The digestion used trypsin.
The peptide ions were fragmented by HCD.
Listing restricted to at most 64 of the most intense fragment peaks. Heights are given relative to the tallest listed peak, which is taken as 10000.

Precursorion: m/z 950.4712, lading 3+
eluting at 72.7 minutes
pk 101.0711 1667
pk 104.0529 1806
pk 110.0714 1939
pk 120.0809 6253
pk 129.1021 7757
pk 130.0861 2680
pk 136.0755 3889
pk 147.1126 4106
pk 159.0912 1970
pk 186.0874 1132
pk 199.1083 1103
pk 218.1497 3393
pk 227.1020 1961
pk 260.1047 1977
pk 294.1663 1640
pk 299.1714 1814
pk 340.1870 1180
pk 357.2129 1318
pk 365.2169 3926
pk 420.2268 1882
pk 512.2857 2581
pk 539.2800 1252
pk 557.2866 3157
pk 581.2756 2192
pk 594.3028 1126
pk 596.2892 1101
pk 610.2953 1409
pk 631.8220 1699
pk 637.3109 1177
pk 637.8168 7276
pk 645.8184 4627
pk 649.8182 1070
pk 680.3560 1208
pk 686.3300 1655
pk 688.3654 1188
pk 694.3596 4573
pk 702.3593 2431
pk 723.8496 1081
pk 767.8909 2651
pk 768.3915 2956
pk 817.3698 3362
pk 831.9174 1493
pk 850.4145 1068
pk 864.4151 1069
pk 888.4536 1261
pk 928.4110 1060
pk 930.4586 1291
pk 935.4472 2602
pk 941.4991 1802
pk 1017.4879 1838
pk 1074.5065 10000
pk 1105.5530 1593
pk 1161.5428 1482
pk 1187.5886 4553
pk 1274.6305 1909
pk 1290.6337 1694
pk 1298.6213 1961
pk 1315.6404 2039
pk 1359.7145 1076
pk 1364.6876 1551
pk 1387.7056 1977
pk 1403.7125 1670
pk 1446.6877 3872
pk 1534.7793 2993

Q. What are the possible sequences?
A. KVEKDENYVNAIMQLGSIMEHC[+57.0215]IK
Conf.: 0.99

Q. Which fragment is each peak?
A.
mz,ion
147.1126,y1
420.2268,y3
557.2866,y4
686.3300,y5
817.3698,y6
930.4586,y7
1017.4879,y8
1074.5065,y9
1187.5886,y10
594.3028,y10(2+)
1315.6404,y11
1446.6877,y12
723.8496,y12(2+)
357.2129,b3
1105.5530,b9
610.2953,b10(2+)
1290.6337,b11
645.8184,b11(2+)
1403.7125,b12
702.3593,b12(2+)
767.8909,b13(2+)
831.9174,b14(2+)
888.4536,b15(2+)
129.1021,y1-H2O
130.0861,y1-NH3
539.2800,y4-H2O
1298.6213,y11-NH3
649.8182,y11-NH3(2+)
864.4151,y15-NH3(2+)
340.1870,b3-NH3
637.3109,b11-NH3(2+)
186.0874,int NA
260.1047,int MQ
299.1714,int NAI
101.0711,imm(Q)
104.0529,imm(M)
110.0714,imm(H)
136.0755,imm(Y)
768.3915,b13(2+) iso1

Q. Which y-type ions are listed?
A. y1, y3, y4, y5, y6, y7, y8, y9, y10, y11 and y12.

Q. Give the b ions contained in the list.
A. b3, b9, b10, b11, b12, b13, b14 and b15.

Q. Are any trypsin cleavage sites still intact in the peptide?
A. Missed cleavages: 2; C-terminal to K1 and K4.